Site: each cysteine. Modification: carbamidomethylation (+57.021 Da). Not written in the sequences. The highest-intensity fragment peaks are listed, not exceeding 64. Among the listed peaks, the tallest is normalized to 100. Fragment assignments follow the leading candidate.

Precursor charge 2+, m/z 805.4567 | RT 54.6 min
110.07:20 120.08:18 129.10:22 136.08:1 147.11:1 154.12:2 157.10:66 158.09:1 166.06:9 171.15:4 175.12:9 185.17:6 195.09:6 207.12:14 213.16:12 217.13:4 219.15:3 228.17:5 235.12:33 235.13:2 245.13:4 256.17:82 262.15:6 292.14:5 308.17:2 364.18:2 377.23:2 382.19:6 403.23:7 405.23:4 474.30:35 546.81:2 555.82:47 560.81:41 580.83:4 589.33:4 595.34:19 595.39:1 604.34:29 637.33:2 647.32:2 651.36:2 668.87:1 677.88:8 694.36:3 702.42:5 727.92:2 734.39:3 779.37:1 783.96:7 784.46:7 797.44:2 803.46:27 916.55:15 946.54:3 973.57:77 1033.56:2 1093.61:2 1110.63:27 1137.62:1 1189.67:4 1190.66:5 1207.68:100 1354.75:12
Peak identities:
y1 +R	175.12
y2 +S	262.15
y4 +LV	474.30
y5 +D	589.33
y6 +L	702.42
y7 +T	803.46
y8 +I	916.55
y9 +G	973.57
y10 +H	1110.63
y10++	555.82
y11 +P	1207.68
y11++	604.34
y12 +F	1354.75
y12++	677.88
b1 +(+43.01)-I	157.10
b2 +V	256.17
b3 +F	403.23
b6 +PHG	694.36
y1-NH3	158.09
y2-NH3	245.13
y10-NH3	1093.61
y10-H2O++	546.81
y11-H2O	1189.67
y11-NH3	1190.66
y11-H2O++	595.34
y12-H2O++	668.87
a1	129.10
a2	228.17
internal LV-CO	185.17
internal HG	195.09
internal PH-CO	207.12
internal LV	213.16
internal PH	235.12
internal PHG	292.14
internal HGI	308.17
internal FPH	382.19
internal PHGI	405.23
imm H	110.07
imm F	120.08
Assignment: (+43.01)-IVFPHGITLDLVSR [90%]
Formula: C74H120N20O20 | Calculated monoisotopic mass: 1608.8988 Da | Precursor mass error: +0.0 ppm | Intensity explained: 87% | Bonds covered: 12 of 13 | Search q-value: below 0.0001 | From protein: Prolow-density lipoprotein receptor-related protein 1 (Lrp1, Q91ZX7) | Position in protein: 367-380 | Protein's organism: Mus musculus | Observed mass: 1608.899 Da

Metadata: The sample was obtained from Mus musculus. Recorded for this sample: strain: NIH3T3; material: cell lysate; extract: biotinylated 20(S)-hydroxycholesterol probe pulldown. The proteins underwent trypsin digestion. Fragmentation by HCD.